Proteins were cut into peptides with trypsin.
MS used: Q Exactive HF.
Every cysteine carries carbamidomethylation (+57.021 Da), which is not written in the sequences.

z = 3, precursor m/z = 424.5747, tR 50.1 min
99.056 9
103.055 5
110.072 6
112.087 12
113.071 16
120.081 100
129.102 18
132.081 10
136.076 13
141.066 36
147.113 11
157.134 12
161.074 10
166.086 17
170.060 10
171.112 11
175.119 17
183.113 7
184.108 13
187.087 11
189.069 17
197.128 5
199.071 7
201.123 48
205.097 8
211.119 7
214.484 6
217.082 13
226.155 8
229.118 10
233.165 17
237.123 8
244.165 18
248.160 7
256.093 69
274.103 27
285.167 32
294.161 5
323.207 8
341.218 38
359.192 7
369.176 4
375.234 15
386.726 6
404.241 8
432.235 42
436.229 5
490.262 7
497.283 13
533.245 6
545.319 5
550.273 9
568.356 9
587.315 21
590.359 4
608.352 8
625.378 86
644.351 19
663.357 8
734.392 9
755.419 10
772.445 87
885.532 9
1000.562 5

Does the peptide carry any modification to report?
None.

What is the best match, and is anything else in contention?
IGTDIFGARPPK (very high)

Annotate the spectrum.
112.087: immonium R-NH3
120.081: immonium F
129.102: y1-H2O
147.113: y1
171.112: b2
226.155: y2-H2O
244.165: y2
256.093: int GTD-H2O
274.103: int GTD
285.167: int GAR
323.207: y3-H2O
341.218: y3
369.176: b4-H2O
386.726: y7^2+
432.235: int FGAR
568.356: y5
608.352: y6-NH3
625.378: y6
755.419: y7-NH3
772.445: y7
885.532: y8
1000.562: y9

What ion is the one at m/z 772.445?
The peak at m/z 772.445 belongs to y7, i.e. the last 7 residues (FGARPPK), charge 1+.

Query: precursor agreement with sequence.
Calculated m/z: 424.5751; error: -0.9 ppm.

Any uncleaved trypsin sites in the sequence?
No missed sites.

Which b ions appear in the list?
b2.